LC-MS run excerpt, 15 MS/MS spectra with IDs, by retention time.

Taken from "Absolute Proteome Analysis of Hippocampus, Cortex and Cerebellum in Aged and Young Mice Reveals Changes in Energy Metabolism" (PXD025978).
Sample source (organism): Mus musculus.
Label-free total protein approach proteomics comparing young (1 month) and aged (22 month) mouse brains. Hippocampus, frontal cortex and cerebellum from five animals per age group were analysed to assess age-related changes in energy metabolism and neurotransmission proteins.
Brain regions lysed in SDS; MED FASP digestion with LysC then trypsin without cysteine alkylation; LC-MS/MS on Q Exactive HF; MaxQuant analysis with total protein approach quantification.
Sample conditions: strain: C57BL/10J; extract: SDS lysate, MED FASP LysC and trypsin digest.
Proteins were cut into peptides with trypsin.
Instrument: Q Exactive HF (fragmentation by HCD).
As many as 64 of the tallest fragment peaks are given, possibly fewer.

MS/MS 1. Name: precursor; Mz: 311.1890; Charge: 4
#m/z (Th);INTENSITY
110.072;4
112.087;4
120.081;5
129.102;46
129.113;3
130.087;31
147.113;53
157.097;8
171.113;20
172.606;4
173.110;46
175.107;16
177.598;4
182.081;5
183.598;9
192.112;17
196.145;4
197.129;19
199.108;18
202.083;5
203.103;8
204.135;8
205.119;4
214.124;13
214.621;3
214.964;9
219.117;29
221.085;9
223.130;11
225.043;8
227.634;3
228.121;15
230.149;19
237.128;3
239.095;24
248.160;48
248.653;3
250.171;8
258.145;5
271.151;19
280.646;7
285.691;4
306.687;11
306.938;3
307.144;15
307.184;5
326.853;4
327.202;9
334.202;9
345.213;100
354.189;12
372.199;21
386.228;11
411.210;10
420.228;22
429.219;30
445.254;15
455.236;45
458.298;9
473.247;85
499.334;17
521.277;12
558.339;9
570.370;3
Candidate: QLTKSNAPRVK (confidence 0.99)
Monoisotopic mass: 1240.7252 Da
Cleavages seen: 5 of 10
Observed mass: 1240.727 Da
Interpreted peaks: y1 at 147.113, y1-18 at 129.102, y1-17 at 130.087, b5-17^2+ at 271.151, y4 at 499.334, y7^2+ at 386.228, p-18^4+ at 306.687, y9^3+ at 334.202, y4^2+ at 250.171, y5^2+ at 285.691, imm R-17 at 112.087, y5 at 570.370, imm R at 129.113, b4-17^2+ at 227.634, p-18^4+ isotope at 306.938

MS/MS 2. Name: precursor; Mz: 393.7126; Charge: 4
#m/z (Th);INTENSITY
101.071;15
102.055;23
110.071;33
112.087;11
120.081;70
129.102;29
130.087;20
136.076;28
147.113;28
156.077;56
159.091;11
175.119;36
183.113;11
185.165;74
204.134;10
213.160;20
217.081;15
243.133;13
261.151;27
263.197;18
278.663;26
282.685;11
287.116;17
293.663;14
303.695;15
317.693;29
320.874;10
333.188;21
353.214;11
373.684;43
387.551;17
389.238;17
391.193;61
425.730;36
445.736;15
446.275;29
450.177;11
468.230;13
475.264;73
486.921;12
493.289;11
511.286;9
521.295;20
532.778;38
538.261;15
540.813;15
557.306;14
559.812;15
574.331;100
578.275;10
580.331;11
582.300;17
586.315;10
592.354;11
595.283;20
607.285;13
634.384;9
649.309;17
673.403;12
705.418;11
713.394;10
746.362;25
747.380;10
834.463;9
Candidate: IGRIIEGSPADRCGK (confidence 0.90)
Monoisotopic mass: 1570.8250 Da
Cleavages seen: 6 of 14
Observed mass: 1570.821 Da
Interpreted peaks: y7^2+ at 373.684, y1-18 at 129.102, y1 at 147.113, y7 at 746.362, imm E at 102.055, y1-17 at 130.087, y6 at 649.309, y14^3+ at 486.921, imm R-17 at 112.087, y2 at 204.134, y5 at 578.275

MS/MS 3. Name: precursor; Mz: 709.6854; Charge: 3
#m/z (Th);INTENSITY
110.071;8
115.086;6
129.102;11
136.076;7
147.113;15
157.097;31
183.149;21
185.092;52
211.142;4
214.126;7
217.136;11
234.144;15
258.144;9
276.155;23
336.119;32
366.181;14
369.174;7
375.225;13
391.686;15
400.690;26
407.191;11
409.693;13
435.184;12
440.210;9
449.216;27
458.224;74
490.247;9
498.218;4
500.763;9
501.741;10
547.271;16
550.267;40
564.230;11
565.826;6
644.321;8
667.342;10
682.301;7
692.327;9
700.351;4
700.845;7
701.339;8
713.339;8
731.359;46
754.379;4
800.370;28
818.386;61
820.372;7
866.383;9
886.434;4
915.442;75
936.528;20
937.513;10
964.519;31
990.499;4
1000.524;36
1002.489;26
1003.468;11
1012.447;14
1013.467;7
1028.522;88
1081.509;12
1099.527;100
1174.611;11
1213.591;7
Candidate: VRM(ox)GPSSSPIPSPSPSPTDSK (confidence 0.90)
Monoisotopic mass: 2126.0314 Da
Cleavages seen: 9 of 20
Observed mass: 2126.034 Da
Interpreted peaks: y11 at 1099.527, b10 at 1028.522, b9 at 915.442, b9^2+ at 458.224, b8 at 818.386, internal PS at 185.092, b7 at 731.359, y11^2+ at 550.267, a10 at 1000.524, b10-64 at 964.519, internal PS-28 at 157.097, b8-18 at 800.370, b9-18^2+ at 449.216, b8-18^2+ at 400.690, y10 at 1002.489, internal PI-28 at 183.149, y5 at 547.271, y1 at 147.113, y2 at 234.144, b7^2+ at 366.181, b8^2+ at 409.693, y11-18 at 1081.509, y1-18 at 129.102, y10^2+ at 501.741, b6 at 644.321, b7-18 at 713.339, internal PI at 211.142, internal PSPTD at 498.218

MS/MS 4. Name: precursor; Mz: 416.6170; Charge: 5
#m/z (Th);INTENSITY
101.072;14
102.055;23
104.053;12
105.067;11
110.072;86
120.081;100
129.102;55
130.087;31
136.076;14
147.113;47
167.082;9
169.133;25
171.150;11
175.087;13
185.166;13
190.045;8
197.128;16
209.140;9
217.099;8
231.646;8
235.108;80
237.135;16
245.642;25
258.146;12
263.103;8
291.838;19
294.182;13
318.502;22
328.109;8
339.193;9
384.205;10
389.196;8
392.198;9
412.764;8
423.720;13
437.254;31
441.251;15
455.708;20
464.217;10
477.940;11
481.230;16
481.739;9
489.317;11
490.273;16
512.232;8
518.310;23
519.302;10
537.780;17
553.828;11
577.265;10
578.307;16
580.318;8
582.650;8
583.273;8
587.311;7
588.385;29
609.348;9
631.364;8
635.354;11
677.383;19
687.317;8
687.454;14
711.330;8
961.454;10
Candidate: DFASCHLAQAPNHVVVSRK (confidence 0.99)
Monoisotopic mass: 2078.0480 Da
Cleavages seen: 10 of 18
Observed mass: 2078.049 Da
Interpreted peaks: imm F at 120.081, imm H at 110.072, a2 at 235.108, y1-18 at 129.102, y1 at 147.113, y1-17 at 130.087, y5 at 588.385, y9^2+ at 518.310, internal HV at 237.135, y6 at 687.454, imm Q at 101.072, y10^2+ at 553.828, y4 at 489.317, y14^3+ at 519.302, internal HV-28 at 209.140, y11-17^2+ at 609.348, internal SCH at 328.109, b2 at 263.103, y16^3+ at 582.650, y7^2+ at 412.764

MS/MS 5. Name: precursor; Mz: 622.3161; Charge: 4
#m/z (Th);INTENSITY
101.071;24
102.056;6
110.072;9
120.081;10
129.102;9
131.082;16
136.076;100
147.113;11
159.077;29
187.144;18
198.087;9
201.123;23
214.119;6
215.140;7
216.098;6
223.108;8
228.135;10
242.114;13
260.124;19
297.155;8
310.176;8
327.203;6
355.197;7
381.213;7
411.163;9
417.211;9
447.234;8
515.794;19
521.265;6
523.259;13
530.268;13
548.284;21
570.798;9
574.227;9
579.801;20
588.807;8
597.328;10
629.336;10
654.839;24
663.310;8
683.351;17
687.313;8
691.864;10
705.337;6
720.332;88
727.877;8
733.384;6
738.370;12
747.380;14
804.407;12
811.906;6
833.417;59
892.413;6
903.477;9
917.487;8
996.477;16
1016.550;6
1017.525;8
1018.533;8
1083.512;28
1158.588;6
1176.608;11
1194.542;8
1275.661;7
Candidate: TGTLTTNRMTVVQSYLGDTHYK (confidence 0.99)
Monoisotopic mass: 2485.2271 Da
Cleavages seen: 12 of 21
Observed mass: 2485.235 Da
Interpreted peaks: imm Y at 136.076, y6 at 720.332, y7 at 833.417, b2 at 159.077, y9 at 1083.512, imm Q at 101.071, internal TV at 201.123, y4 at 548.284, b11-18^2+ at 579.801, b3 at 260.124, internal TL-28 at 187.144, a2 at 131.082, y8 at 996.477, b3-18 at 242.114, y4-18 at 530.268, y1 at 147.113, b11 at 1176.608, internal VQ at 228.135, b12-18^2+ at 629.336, y7^2+ at 417.211, imm H at 110.072, internal TN-18 at 198.087, y1-18 at 129.102, internal GDTH at 411.163, b11^2+ at 588.807, y10-17 at 1194.542, y2 at 310.176, y3 at 447.234, y5 at 663.310, internal TL at 215.140, b4-18 at 355.197, internal TN at 216.098, b11-18 at 1158.588, internal VVQ at 327.203

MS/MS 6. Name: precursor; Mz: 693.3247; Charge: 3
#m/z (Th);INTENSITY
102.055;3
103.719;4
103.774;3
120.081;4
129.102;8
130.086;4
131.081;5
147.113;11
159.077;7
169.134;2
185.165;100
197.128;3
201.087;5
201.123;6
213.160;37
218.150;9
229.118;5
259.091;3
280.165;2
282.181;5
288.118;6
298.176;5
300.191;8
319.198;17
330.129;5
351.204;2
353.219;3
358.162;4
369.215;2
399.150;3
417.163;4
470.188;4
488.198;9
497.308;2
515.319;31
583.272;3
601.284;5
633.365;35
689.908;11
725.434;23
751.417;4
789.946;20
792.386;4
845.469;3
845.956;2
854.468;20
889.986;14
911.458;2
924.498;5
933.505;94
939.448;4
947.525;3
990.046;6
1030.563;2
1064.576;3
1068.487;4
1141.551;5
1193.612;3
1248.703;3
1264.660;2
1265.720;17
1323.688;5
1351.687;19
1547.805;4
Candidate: VEELPGDNGVEFTQDDSVK (confidence 0.90)
Monoisotopic mass: 2076.9488 Da
Cleavages seen: 6 of 18
Observed mass: 2076.952 Da
Interpreted peaks: y1 at 147.113, y1-18 at 129.102, a2 at 201.123, b2 at 229.118, b3 at 358.162, y1-17 at 130.086, y9 at 1068.487, y8 at 939.448, imm F at 120.081, y7 at 792.386, imm E at 102.055
Looks chimeric with: VISAEEALPGRTEPIPVTAK (3+, m/z 693.39): b2 at 213.160, y2 at 218.150, b3 at 300.191, y3 at 319.198, y5 at 515.319, y12 at 1265.720

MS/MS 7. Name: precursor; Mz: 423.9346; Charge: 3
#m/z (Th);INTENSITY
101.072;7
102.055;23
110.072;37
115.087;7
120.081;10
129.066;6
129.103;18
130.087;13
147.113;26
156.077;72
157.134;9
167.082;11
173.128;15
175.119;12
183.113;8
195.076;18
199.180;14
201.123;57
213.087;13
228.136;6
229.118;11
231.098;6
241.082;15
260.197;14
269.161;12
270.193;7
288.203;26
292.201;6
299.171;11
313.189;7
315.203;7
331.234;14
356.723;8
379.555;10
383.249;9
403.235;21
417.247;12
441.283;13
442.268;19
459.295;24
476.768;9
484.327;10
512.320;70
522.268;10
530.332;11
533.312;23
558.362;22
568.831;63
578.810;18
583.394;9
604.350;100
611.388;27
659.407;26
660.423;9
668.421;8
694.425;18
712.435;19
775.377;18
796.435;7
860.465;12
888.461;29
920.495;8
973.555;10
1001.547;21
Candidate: LRLEVTVQALK (confidence 0.99)
Monoisotopic mass: 1268.7816 Da
Cleavages seen: 8 of 10
Observed mass: 1268.782 Da
Interpreted peaks: b4 at 512.320, b5 at 611.388, y1 at 147.113, y6 at 659.407, y4 at 459.295, imm E at 102.055, y5 at 558.362, b6 at 712.435, y4-17 at 442.268, b6-18 at 694.425, y1-18 at 129.103, y2 at 260.197, y3 at 331.234, y1-17 at 130.087, y4-18 at 441.283, internal VQA at 299.171, a4 at 484.327, a5 at 583.394, b6^2+ at 356.723, internal QAL at 313.189, imm Q at 101.072, b2 at 270.193

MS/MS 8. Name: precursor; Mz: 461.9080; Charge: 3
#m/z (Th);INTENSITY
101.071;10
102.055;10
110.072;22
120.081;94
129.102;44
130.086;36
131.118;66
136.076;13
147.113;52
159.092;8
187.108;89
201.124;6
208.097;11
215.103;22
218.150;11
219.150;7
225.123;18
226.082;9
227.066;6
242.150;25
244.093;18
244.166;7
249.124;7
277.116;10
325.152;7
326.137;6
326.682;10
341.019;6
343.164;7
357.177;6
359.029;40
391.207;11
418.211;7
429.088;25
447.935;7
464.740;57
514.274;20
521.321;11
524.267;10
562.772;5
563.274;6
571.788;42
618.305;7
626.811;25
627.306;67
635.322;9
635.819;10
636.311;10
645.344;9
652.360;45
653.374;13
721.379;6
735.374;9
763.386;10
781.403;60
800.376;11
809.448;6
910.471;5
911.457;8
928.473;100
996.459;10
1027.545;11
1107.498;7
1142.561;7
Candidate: LQDVFEMRFAK (confidence 0.99)
Monoisotopic mass: 1382.7017 Da
Cleavages seen: 9 of 10
Observed mass: 1382.702 Da
Interpreted peaks: y7 at 928.473, imm F at 120.081, internal DV-28 at 187.108, y10-17^2+ at 627.306, y6 at 781.403, y7^2+ at 464.740, y1 at 147.113, y5 at 652.360, y1-18 at 129.102, y9^2+ at 571.788, y1-17 at 130.086, y10-18^2+ at 626.811, b2 at 242.150, internal DV at 215.103, y8^2+ at 514.274, internal QD at 244.093, b2-17 at 225.123, y4 at 521.321, y6^2+ at 391.207, y8 at 1027.545, y2 at 218.150, imm E at 102.055, y10^2+ at 635.819, internal FE at 277.116, imm Q at 101.071, y6-18 at 763.386, y5^2+ at 326.682, y9 at 1142.561, internal QDV at 343.164, internal FE-28 at 249.124, y2-17 at 201.124, y9-17^2+ at 563.274, b3 at 357.177

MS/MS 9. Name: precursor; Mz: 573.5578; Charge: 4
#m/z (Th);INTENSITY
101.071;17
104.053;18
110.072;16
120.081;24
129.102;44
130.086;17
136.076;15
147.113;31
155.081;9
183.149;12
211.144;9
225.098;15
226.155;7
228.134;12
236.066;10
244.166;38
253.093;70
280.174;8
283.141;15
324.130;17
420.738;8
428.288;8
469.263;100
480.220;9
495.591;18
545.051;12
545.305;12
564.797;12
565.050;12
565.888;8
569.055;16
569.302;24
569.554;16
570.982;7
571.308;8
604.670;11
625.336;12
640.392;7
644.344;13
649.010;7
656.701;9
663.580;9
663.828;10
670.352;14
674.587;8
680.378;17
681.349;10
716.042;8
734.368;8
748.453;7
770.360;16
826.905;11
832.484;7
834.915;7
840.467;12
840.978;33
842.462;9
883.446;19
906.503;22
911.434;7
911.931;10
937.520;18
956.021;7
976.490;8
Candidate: DHAGVMGESNRLLSALIRHSK (confidence 0.90)
Monoisotopic mass: 2290.1964 Da
Cleavages seen: 7 of 20
Observed mass: 2290.202 Da
Interpreted peaks: b2 at 253.093, y1-18 at 129.102, y15^2+ at 840.978, y1 at 147.113, p-17^4+ at 569.302, y16^2+ at 906.503, imm M at 104.053, b3 at 324.130, y1-17 at 130.086, y19^3+ at 680.378, imm H at 110.072, p-17^4+ isotope at 569.554, p-18^4+ at 569.055, a2 at 225.098, internal AGV at 228.134, y16^3+ at 604.670, y18^3+ at 656.701, b5 at 480.220, y5 at 640.392, y17^2+ at 956.021

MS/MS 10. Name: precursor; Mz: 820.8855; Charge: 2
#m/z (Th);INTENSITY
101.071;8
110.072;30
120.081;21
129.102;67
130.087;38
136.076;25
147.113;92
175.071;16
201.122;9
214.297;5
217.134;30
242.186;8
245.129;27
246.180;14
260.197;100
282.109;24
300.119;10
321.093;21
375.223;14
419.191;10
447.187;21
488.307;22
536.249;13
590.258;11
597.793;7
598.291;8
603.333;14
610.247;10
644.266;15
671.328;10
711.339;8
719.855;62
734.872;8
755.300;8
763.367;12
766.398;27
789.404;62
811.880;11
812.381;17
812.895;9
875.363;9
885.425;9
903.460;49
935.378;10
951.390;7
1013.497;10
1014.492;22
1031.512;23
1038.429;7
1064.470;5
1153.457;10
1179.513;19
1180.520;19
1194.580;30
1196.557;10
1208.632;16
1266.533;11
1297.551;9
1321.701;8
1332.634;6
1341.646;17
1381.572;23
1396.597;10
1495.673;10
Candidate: DSPFYQHYDLDLK (confidence 0.99)
Monoisotopic mass: 1639.7518 Da
Cleavages seen: 12 of 12
Observed mass: 1639.756 Da
Interpreted peaks: y2 at 260.197, y1 at 147.113, y1-18 at 129.102, y11^2+ at 719.855, y7 at 903.460, y1-17 at 130.087, imm H at 110.072, y9 at 1194.580, internal PF-28 at 217.134, internal PF at 245.129, y6 at 766.398, imm Y at 136.076, b3-18 at 282.109, b11 at 1381.572, y8 at 1031.512, y4 at 488.307, y8-17 at 1014.492, imm F at 120.081, b4 at 447.187, p-18^2+ isotope at 812.381, y10 at 1341.646, a2 at 175.071, y5 at 603.333, y3 at 375.223, internal PFYQ at 536.249, y12^2+ at 763.367, b10 at 1266.533, p-18^2+ at 811.880, a4 at 419.191, y8-18 at 1013.497, b5 at 610.247, y10^2+ at 671.328, b3 at 300.119, b9 at 1153.457, b7 at 875.363, y2-18 at 242.186, imm Q at 101.071, y11-17^2+ at 711.339, y9^2+ isotope at 598.291, b8 at 1038.429, y9^2+ at 597.793

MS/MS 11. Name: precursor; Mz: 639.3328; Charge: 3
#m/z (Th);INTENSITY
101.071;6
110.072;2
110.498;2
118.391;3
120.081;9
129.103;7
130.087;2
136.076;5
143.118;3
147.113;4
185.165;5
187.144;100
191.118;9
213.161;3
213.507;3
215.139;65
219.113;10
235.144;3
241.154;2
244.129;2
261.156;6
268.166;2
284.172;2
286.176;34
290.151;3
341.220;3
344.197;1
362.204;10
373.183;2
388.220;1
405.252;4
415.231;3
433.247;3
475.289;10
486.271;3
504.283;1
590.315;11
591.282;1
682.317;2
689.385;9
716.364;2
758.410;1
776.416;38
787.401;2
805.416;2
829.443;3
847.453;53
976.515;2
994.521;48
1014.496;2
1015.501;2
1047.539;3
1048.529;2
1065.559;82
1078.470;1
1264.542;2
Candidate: VLQVIVWGDYGRMDHK (confidence 0.90)
Monoisotopic mass: 1914.9774 Da
Cleavages seen: 7 of 15
Observed mass: 1914.977 Da
Interpreted peaks: y1-18 at 129.103, imm Q at 101.071, a2 at 185.165, imm Y at 136.076, y1 at 147.113, b3 at 341.220, b2 at 213.161, y1-17 at 130.087, imm H at 110.072, y2 at 284.172, y11^2+ at 682.317, y10 at 1264.542, y9 at 1078.470

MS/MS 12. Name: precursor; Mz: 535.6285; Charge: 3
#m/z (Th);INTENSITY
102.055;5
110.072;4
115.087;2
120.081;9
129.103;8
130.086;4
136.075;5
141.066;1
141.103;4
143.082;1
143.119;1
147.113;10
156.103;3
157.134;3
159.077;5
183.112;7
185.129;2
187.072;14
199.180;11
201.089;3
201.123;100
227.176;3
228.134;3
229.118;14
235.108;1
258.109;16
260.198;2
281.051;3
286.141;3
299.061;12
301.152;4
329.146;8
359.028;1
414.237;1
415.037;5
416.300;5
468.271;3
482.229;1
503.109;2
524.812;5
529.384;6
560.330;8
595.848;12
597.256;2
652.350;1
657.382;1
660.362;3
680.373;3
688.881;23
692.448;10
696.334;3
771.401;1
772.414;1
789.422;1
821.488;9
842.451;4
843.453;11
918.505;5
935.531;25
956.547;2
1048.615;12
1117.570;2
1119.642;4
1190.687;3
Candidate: DLGEAALNEYLRIK (confidence 0.99)
Monoisotopic mass: 1603.8570 Da
Cleavages seen: 12 of 13
Observed mass: 1603.864 Da
Interpreted peaks: a2 at 201.123, y7 at 935.531, y12^2+ at 688.881, internal GEA at 258.109, b2 at 229.118, internal GE at 187.072, y8 at 1048.615, y10^2+ at 595.848, y5 at 692.448, y1 at 147.113, y6 at 821.488, y9^2+ at 560.330, internal GEAA at 329.146, y1-18 at 129.103, y4 at 529.384, y7-17 at 918.505, internal GE-28 at 159.077, y8^2+ at 524.812, imm Y at 136.075, y3 at 416.300, imm E at 102.055, y1-17 at 130.086, y9 at 1119.642, y10 at 1190.687, b3 at 286.141, internal AL-28 at 157.134, internal EA at 201.089, y12-17^2+ at 680.373, y7^2+ at 468.271, y11^2+ at 660.362, internal LN at 228.134, internal AA-28 at 115.087, internal AL at 185.129, y2 at 260.198, internal AA at 143.082

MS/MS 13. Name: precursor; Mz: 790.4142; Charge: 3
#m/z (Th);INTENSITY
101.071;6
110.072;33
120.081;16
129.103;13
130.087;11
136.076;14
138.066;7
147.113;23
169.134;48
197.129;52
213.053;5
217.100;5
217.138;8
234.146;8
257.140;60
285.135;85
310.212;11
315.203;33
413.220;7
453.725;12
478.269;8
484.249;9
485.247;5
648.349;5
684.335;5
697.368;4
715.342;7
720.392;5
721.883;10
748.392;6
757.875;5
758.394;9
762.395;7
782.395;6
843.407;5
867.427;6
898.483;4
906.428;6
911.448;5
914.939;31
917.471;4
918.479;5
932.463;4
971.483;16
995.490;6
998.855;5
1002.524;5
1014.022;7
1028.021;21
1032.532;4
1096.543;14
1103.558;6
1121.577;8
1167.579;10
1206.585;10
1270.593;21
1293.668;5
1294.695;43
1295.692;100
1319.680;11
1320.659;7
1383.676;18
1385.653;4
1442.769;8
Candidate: FRRTETDFSNLFAQDLLPAK (confidence 0.90)
Monoisotopic mass: 2368.2175 Da
Cleavages seen: 7 of 19
Observed mass: 2368.221 Da
Interpreted peaks: y3 at 315.203, b15^2+ at 914.939, y1 at 147.113, b17^2+ at 1028.021, b16^2+ at 971.483, imm F at 120.081, y1-18 at 129.103, b7^2+ at 453.725, y1-17 at 130.087, imm Q at 101.071, b19-17^2+ at 1103.558, b11^2+ at 684.335, b12^2+ at 757.875

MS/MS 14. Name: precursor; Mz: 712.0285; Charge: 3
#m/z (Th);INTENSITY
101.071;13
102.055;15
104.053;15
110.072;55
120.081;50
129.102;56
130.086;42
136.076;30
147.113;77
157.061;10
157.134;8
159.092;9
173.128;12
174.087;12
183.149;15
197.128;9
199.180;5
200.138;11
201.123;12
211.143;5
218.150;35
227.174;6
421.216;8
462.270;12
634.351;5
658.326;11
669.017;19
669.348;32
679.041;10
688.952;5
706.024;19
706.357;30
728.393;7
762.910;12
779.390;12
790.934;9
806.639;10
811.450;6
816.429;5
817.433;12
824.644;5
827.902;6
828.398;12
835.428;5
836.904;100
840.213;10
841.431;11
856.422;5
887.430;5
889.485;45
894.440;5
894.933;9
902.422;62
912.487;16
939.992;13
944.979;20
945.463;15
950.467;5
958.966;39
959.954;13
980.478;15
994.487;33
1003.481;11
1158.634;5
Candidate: ESRACLERIQELEDMLAK (confidence 0.90)
Monoisotopic mass: 2133.0558 Da
Cleavages seen: 8 of 17
Observed mass: 2133.064 Da
Interpreted peaks: b14^2+ at 836.904, y1 at 147.113, b15^2+ at 902.422, y1-18 at 129.102, y1-17 at 130.086, b16^2+ at 958.966, y2 at 218.150, b17^2+ at 994.487, y17^3+ isotope at 669.348, p-18^3+ isotope at 706.357, y17^3+ at 669.017, p-18^3+ at 706.024, imm M at 104.053, b8 at 945.463, a1 at 102.055, imm Q at 101.071, y2-17 at 201.123, b13^2+ at 779.390, y2-18 at 200.138, b11^2+ at 658.326, b14-18^2+ at 827.902

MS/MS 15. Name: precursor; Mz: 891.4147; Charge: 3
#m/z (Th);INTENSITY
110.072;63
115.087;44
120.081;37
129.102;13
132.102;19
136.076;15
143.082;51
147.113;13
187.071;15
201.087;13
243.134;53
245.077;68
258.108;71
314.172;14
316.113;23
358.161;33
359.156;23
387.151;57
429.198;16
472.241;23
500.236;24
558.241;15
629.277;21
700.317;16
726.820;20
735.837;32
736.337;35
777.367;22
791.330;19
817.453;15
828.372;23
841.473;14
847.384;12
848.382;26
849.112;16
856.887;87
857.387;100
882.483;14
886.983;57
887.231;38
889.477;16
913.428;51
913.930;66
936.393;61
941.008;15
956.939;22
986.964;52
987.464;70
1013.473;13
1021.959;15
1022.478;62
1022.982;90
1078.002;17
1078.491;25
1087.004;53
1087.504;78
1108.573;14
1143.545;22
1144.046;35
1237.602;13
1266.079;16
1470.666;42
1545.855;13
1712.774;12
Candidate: AADELEAFLGGGAPGSRHPGGGDYEEL (confidence 0.90)
Monoisotopic mass: 2671.2150 Da
Cleavages seen: 12 of 26
Observed mass: 2671.222 Da
Interpreted peaks: y18^2+ isotope at 857.387, y21^2+ isotope at 1022.982, y18^2+ at 856.887, y22^2+ isotope at 1087.504, b3 at 258.108, y20^2+ isotope at 987.464, internal DE at 245.077, y19^2+ isotope at 913.930, imm H at 110.072, y21^2+ at 1022.478, y9 at 936.393, b4 at 387.151, y22^2+ at 1087.004, y2-18 at 243.134, y20^2+ at 986.964, y19^2+ at 913.428, b2 at 143.082, a2 at 115.087, y14 at 1470.666, imm F at 120.081, y23^2+ isotope at 1144.046, y14^2+ isotope at 736.337, internal DEL at 358.161, y14^2+ at 735.837, y22-17^2+ at 1078.491, b5 at 500.236, internal ADE at 316.113, a4 at 359.156, y17^2+ at 828.372, a5 at 472.241, y23^2+ at 1143.545, b6 at 629.277, y1 at 132.102, y22-18^2+ at 1078.002, b7 at 700.317, internal ADEL at 429.198, imm Y at 136.076, internal AD at 187.071, internal LEA at 314.172, internal EA at 201.087, y21-18^2+ at 1013.473, y18 at 1712.774, b8 at 847.384